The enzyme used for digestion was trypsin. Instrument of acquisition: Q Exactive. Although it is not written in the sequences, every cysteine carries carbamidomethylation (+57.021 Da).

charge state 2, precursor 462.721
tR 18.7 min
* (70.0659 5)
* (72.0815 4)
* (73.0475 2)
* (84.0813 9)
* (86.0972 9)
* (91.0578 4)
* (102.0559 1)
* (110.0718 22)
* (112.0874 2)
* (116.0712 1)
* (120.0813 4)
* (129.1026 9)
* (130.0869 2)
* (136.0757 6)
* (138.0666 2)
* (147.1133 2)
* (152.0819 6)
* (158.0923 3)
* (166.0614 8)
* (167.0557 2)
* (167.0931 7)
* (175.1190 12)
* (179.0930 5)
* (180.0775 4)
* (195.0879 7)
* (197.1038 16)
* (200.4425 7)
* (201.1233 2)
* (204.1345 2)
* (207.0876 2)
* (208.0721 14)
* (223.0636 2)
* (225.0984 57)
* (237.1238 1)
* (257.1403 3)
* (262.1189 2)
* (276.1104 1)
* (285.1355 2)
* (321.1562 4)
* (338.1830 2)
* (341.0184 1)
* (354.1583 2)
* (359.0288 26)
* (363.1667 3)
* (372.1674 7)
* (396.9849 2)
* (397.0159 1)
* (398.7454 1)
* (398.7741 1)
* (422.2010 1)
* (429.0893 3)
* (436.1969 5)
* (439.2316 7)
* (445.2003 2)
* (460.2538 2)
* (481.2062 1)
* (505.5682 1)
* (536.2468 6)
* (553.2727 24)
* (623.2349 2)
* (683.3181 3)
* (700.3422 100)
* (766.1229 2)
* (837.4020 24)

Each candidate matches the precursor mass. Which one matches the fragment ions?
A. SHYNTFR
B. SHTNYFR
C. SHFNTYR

SHFNTYR, choice C.

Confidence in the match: almost certain
Fragment annotation: y1 at 175.1190, y2 at 338.1830, y3 at 439.2316, y4 at 553.2727, y5 at 700.3422, y6 at 837.4020, b2 at 225.0984, b3 at 372.1674, y1-NH3 at 158.0923, y2-NH3 at 321.1562, y3-NH3 at 422.2010, y4-NH3 at 536.2468, y5-NH3 at 683.3181, b2-H2O at 207.0876, b3-H2O at 354.1583, a2 at 197.1038, HF-CO internal at 257.1403, FN internal at 262.1189, HF internal at 285.1355, FNT internal at 363.1667, Imm-H at 110.0718, Imm-R-NH3 at 112.0874, Imm-F at 120.0813, Imm-Y at 136.0757